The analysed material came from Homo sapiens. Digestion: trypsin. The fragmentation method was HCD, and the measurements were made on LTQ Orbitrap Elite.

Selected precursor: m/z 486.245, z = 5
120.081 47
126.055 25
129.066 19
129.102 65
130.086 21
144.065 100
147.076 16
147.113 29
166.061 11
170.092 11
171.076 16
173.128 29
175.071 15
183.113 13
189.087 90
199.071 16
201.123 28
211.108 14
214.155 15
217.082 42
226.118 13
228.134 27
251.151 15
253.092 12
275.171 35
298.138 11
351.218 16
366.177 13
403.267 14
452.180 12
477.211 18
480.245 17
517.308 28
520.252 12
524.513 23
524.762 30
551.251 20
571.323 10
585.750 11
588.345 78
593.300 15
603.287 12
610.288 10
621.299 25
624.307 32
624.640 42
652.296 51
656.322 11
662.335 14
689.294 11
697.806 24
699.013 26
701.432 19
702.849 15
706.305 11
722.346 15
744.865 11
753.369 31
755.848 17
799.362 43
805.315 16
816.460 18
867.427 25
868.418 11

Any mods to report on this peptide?
Yes. The peptide carries the following: carbamidomethylation on C13.

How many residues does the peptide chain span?
22 residues long.

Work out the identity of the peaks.
y1 +K	147.113
y3 +GA	275.171
y4 +K	403.267
y5 +N	517.308
y6 +A	588.345
y7 +I	701.432
y7²⁺	351.218
y8 +D	816.460
y11²⁺ +DC(cam)Q	610.288
y13²⁺ +GK	702.849
y14²⁺ +T	753.369
y16²⁺ +DI	867.427
y17³⁺ +H	624.307
b2 +DT	217.082
b12²⁺	662.335
y1-H2O	129.102
y1-NH3	130.086
y2-NH3	201.123
y6-NH3	571.323
y14-NH3²⁺	744.865
b2-H2O	199.071
b3-H2O	298.138
a2	189.087
IHD internal	366.177
y17³⁺ isotope	624.640

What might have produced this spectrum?
DTVQIHDITGKDC(cam)QDIANKGAK (firm, 99%)
Further peaks fit a co-eluting peptide: LGHPDTLNQGEFK (3+, m/z 485.91): y4 480.245, b5 520.252, b6 621.299, y6 722.346